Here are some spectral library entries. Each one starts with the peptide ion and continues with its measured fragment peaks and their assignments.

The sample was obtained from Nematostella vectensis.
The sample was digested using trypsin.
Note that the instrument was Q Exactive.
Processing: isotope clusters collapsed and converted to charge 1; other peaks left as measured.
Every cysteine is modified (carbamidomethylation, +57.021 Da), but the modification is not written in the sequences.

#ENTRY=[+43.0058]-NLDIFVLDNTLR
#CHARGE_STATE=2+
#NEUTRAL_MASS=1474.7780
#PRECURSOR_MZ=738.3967
[102.055, 34]
[104.053, 71]
[110.072, 117]
[115.050, 257]
[120.081, 221] (immonium F)
[129.102, 200]
[130.062, 37] (a1)
[130.086, 30]
[133.043, 16]
[136.076, 242]
[147.113, 38]
[155.118, 28]
[157.134, 31]
[158.056, 565] (b1)
[159.092, 32]
[169.133, 34]
[171.113, 15]
[173.128, 31]
[175.119, 160] (y1)
[183.113, 55]
[183.149, 13]
[185.129, 15]
[185.164, 31] (internal-VL-CO)
[187.071, 12]
[187.143, 12] (internal-TL-CO)
[197.128, 34] (internal-TL-H2O)
[199.071, 11]
[199.180, 14]
[200.140, 60]
[201.123, 110] (internal-LD-CO)
[203.122, 55]
[211.107, 32]
[211.145, 15]
[213.159, 34] (internal-VL)
[214.117, 11]
[215.138, 18] (internal-TL)
[219.115, 32]
[219.149, 37] (internal-FV-CO)
[226.118, 85]
[228.134, 170]
[229.119, 78] (internal-LD)
[231.116, 17]
[233.113, 62]
[233.164, 42] (internal-IF-CO)
[235.144, 19]
[242.150, 36]
[243.147, 17] (a2)
[244.092, 81]
[247.144, 14] (internal-FV)
[249.121, 12]
[261.159, 34] (internal-IF)
[266.078, 33]
[271.140, 197] (b2)
[288.202, 39] (y2)
[311.172, 16]
[316.114, 15]
[323.135, 45]
[340.150, 16]
[341.145, 78]
[342.202, 33] (internal-LDI)
[343.161, 132] (internal-LDN)
[357.174, 99]
[368.156, 15] (b3-H2O)
[369.140, 170] (b3-NH3)
[376.187, 13] (internal-DIF)
[386.167, 831] (b3)
[389.249, 17] (y3)
[436.219, 18]
[444.217, 11]
[456.243, 43]
[471.255, 67] (a4)
[482.224, 14] (b4-NH3)
[486.267, 14] (y4-NH3)
[499.251, 380] (b4)
[503.294, 273] (y4)
[561.334, 11]
[601.291, 12] (y5-NH3)
[618.320, 312] (y5)
[646.320, 121] (b5)
[699.331, 11]
[714.382, 32] (y6-NH3)
[731.404, 518] (y6)
[755.395, 11]
[773.346, 15]
[774.352, 32]
[813.443, 14] (y7-NH3)
[830.472, 381] (y7)
[832.469, 11]
[834.471, 11]
[886.435, 16]
[887.434, 17]
[924.467, 15]
[959.511, 16]
[960.504, 45]
[977.539, 999] (y8)
[1090.623, 216] (y9)
[1130.514, 52]
[1131.536, 15]
[1205.652, 197] (y10)
[1318.727, 19] (y11)
Confidence in the match: 90%